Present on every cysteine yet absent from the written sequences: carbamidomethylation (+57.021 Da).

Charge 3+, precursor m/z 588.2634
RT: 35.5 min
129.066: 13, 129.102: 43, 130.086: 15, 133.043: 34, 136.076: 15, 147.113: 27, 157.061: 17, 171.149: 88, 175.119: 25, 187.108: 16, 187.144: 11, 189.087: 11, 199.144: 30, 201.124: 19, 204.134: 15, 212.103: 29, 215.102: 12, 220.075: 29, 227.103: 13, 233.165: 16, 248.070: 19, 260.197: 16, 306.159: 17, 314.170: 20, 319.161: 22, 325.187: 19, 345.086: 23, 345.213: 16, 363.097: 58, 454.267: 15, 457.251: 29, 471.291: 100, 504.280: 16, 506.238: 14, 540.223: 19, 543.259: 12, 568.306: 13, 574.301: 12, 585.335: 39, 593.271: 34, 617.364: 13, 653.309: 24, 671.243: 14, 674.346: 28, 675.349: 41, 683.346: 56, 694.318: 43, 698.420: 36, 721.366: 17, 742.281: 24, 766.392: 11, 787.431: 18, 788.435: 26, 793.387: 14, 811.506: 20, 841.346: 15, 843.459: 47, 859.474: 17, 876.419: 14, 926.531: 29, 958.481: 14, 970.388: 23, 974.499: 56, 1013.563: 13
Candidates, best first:
#1 SEMAHDAVEVTSAEMR (confidence 0.90)
Calculated monoisotopic mass: 1761.7662 Da | Precursor mass error: +1.2 ppm | Matched intensity: 15% | Protein's organism: Ovis aries | Measured neutral mass: 1761.768 Da | Specificity: one end was not made by the enzyme | Residues whose order the peaks leave open: S1-D6, A13-E14
Peak assignments: y1 (175.119); y2 (306.159); y4 (506.238); y5 (593.271); y6 (694.318); y7 (793.387); b6 (671.243); b7 (742.281); b8 (841.346); b9 (970.388); a2 (189.087)

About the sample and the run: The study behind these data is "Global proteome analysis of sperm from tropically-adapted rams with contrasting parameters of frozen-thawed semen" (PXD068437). The sample analysed here came from Ovis aries. The sample: strain: hair sheep. Proteolytic enzyme: trypsin. Instrument for these spectra: Q Exactive Plus.